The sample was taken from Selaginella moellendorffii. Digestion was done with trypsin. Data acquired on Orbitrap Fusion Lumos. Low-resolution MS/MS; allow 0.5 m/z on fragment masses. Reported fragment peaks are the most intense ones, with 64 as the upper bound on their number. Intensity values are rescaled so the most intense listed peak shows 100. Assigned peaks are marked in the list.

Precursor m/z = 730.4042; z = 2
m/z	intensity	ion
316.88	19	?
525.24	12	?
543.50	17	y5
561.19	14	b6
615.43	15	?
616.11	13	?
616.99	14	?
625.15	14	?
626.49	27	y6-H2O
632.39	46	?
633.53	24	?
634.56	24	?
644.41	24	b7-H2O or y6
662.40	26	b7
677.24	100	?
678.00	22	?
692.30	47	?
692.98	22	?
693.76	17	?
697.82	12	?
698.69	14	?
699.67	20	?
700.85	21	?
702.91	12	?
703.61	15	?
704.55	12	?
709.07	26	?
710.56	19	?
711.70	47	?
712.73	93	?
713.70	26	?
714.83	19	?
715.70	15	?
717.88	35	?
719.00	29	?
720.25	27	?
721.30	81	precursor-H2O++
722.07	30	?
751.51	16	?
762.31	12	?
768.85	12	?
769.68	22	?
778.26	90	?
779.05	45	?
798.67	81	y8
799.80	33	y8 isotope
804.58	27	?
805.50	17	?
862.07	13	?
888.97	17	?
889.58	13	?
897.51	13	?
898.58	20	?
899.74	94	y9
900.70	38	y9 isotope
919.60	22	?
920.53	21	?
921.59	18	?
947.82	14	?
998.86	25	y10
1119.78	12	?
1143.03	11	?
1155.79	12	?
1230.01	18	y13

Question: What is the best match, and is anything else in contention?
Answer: TESGSVTPGTVALLK - very strong

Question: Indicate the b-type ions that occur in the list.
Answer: b6 and b7.

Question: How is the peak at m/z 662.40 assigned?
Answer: The ion b7 gives the peak at m/z 662.40; it corresponds to the first 7 residues (TESGSVT), charge 1+.